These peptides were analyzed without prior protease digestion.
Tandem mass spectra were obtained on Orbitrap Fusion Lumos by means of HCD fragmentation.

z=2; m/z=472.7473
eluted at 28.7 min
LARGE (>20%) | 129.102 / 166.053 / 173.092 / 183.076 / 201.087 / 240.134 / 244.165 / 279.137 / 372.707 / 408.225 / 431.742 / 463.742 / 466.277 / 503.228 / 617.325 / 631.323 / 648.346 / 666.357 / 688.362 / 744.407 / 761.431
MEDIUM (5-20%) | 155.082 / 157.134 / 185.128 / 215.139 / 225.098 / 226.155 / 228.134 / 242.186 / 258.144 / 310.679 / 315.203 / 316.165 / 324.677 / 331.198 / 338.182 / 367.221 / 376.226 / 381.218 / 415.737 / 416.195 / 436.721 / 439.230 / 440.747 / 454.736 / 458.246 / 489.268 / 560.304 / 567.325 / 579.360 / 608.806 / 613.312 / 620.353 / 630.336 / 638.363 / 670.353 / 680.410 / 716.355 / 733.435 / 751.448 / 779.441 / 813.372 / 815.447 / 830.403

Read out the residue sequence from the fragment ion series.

Precursor m/z 472.7473 at 2+ works out to 943.480 Da neutral mass.

The y series is read from the C-terminus and starts from water plus a proton (19.018):
y1 166.053: +147.035 = M(+15.99)
y2 279.137: +113.084 = L/I
y3 416.195: +137.058 = H
y4 503.228: +87.033 = S
y5 631.323: +128.095 = K
y6 744.407: +113.084 = L/I
y7 815.447: +71.040 = A
Going from the last y ion to the whole peptide (MH+): 129.04 = E

Take a proton (1.007) as the start and read the b series from the N-terminus:
b2 201.087: +200.080 = possibly A + E, or C + P (order not shown)
b(n) 666.357: +465.270 = a stretch that the mass alone does not identify
b(n) 779.441: +113.084 = L/I
From the last b ion to the whole peptide (MH+ - H2O): 147.04 = M(+15.99)

Assigned peptide EALKSHIM(ox), theoretical mass 943.480 Da. The steps do not tell L from I, so the letters chosen there are not shown by the ladders.

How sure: 0.99
Peaks accounted for: [(157.134, "internal AL-CO"), (166.053, "y1"), (173.092, "a2"), (183.076, "b2-H2O"), (185.128, "internal AL"), (201.087, "b2"), (215.139, "y2-CH4SO"), (225.098, "internal SH"), (242.186, "internal LK"), (279.137, "y2"), (316.165, "y5++"), (324.677, "b6-H2O++"), (338.182, "internal SHI"), (372.707, "y6++"), (376.226, "y7-CH4SO++"), (381.218, "b7-H2O++"), (408.225, "y7++"), (416.195, "y3"), (439.230, "y4-CH4SO"), (440.747, "precursor-CH4SO++"), (463.742, "precursor-H2O++"), (466.277, "internal LKSH"), (503.228, "y4"), (567.325, "y5-CH4SO"), (613.312, "y5-H2O"), (631.323, "y5"), (638.363, "a6"), (648.346, "b6-H2O"), (666.357, "b6"), (680.410, "y6-CH4SO"), (744.407, "y6"), (751.448, "a7"), (761.431, "b7-H2O"), (779.441, "b7"), (815.447, "y7")]